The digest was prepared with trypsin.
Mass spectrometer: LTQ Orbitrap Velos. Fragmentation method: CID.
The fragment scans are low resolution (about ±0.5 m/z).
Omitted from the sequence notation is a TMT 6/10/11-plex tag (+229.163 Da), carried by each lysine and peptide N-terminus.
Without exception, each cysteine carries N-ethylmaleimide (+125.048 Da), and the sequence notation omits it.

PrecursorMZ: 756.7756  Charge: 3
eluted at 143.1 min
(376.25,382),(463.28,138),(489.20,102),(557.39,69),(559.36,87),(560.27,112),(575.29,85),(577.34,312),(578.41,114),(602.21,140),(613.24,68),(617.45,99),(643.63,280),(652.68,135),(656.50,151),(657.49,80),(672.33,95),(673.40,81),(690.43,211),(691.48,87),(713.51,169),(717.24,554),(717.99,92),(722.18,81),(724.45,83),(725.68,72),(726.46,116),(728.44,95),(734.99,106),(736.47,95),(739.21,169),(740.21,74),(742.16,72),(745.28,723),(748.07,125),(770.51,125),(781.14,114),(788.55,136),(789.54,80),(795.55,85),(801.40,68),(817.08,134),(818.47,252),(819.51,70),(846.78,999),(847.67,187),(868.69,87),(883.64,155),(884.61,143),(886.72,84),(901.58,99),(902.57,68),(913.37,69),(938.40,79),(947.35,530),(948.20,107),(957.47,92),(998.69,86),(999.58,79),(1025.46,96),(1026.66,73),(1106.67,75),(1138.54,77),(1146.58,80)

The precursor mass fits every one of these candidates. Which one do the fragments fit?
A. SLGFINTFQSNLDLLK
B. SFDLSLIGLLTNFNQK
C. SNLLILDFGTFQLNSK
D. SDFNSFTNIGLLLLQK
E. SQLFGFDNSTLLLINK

C = SNLLILDFGTFQLNSK.

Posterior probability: 99%
Fragment matches: 376.25 y1 | 463.28 y2 | 559.36 y3-18 | 560.27 y3-17 | 577.34 y3 | 578.41 y3 13C | 652.68 b10^2 | 690.43 y4 | 691.48 y4 13C | 717.24 b11-18^2 | 770.51 b5 | 781.14 b12-18^2 | 801.40 y5-17 | 818.47 y5 | 819.51 y5 13C | 846.78 b13^2 | 883.64 b6 | 947.35 b15^2 | 998.69 b7 | 1106.67 y8-17